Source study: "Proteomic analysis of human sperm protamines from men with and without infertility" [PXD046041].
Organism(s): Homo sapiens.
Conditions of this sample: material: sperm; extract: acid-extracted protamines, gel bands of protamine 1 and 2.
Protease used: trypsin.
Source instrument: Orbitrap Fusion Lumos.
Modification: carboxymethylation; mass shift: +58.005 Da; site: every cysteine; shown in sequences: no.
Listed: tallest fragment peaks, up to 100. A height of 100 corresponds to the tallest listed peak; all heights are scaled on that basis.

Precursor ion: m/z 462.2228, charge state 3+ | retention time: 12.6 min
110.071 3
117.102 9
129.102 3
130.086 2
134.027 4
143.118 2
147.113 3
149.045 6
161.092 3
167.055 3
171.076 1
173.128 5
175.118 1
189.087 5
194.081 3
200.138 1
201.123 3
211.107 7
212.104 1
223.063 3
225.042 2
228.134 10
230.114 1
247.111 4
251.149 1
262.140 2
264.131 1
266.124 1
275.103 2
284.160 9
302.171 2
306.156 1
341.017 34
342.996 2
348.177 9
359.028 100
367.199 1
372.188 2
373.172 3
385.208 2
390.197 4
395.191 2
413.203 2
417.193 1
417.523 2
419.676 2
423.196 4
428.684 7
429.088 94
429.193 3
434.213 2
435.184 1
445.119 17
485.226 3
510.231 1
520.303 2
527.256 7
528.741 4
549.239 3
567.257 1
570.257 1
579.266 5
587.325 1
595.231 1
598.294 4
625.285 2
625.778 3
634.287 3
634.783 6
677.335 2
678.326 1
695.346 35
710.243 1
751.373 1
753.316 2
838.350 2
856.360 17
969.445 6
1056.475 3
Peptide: VQTSLCPAHQDK
Certainty: 0.99
Mods: only the fixed ones | Elemental formula: C57H93N17O21S | Monoisotopic mass: 1383.6453 Da | Error: +0.9 ppm | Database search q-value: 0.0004 | Protein: Semenogelin-1 (SEMG1, P04279) | Residues: 234-245 | Taxon: Homo sapiens | Observed mass: 1383.647 Da | Residues whose order the peaks leave open: V1-Q2
Marked peaks: 695.346 -> y6; 856.360 -> y7; 228.134 -> b2; 284.160 -> internal TSL-H2O; 348.177 -> y6²⁺; 527.256 -> y4; 211.107 -> b2-NH3; 428.684 -> y7²⁺; 969.445 -> y8; 634.783 -> y11-NH3²⁺; 579.266 -> y10²⁺; 528.741 -> y9²⁺; 598.294 -> y5; 390.197 -> y3; 110.071 -> imm(H); 485.226 -> y8²⁺; 1056.475 -> y9; 549.239 -> internal PAHQD; 129.102 -> y1-H2O; 147.113 -> y1; 634.287 -> y11-H2O²⁺; 373.172 -> y3-NH3; 302.171 -> internal TSL; 838.350 -> y7-H2O; 372.188 -> y3-H2O; 677.335 -> y6-H2O; 130.086 -> y1-NH3; 434.213 -> internal PAHQ; 262.140 -> y2; 419.676 -> y7-H2O²⁺; 678.326 -> y6-NH3; 570.257 -> y10-H2O²⁺; 510.231 -> y4-NH3; 306.156 -> internal PAH; 264.131 -> y4²⁺; 200.138 -> a2